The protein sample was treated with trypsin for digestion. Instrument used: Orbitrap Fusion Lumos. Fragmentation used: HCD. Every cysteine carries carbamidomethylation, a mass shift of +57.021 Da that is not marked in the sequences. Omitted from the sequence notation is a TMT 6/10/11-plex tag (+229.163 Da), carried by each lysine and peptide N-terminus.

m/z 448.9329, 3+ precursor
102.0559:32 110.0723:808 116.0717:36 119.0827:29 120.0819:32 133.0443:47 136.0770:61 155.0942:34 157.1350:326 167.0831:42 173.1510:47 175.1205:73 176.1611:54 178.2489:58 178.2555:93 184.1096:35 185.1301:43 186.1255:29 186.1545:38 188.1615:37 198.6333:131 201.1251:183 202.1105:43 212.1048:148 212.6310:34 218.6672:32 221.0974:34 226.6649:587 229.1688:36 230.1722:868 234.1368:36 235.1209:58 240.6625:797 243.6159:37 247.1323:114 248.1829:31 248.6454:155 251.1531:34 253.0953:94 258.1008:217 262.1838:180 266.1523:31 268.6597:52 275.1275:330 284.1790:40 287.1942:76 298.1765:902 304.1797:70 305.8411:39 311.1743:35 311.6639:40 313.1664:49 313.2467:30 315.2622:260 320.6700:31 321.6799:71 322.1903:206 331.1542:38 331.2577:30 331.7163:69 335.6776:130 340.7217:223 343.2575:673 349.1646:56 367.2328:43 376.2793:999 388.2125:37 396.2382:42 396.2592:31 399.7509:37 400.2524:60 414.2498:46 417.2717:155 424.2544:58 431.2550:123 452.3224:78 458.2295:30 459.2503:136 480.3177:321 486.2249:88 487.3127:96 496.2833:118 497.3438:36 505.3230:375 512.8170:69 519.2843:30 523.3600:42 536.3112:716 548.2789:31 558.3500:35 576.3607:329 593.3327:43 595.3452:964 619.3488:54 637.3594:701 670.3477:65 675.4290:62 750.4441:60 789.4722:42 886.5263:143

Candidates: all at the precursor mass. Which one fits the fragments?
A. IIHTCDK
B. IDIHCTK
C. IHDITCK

Best fit: C
Looking at matched b and y ions, we get 2 for A, 3 for B and 10 for C.

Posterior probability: 98%
Interpreted peaks:
ion	m/z
y1	376.2793
b3	595.3452
b3 2+	298.1765
intact tag	230.1722
Imm-H	110.0723
b2 2+	240.6625
y2	536.3112
y3	637.3594
b1	343.2575
b2	480.3177
a1	315.2622
internal HD	253.0953
a2	452.3224
y4	750.4441
y3-H2O	619.3488
y2 2+	268.6597
Imm-C(cam)	133.0443
b5-H2O 2+	396.2382
y2-NH3	519.2843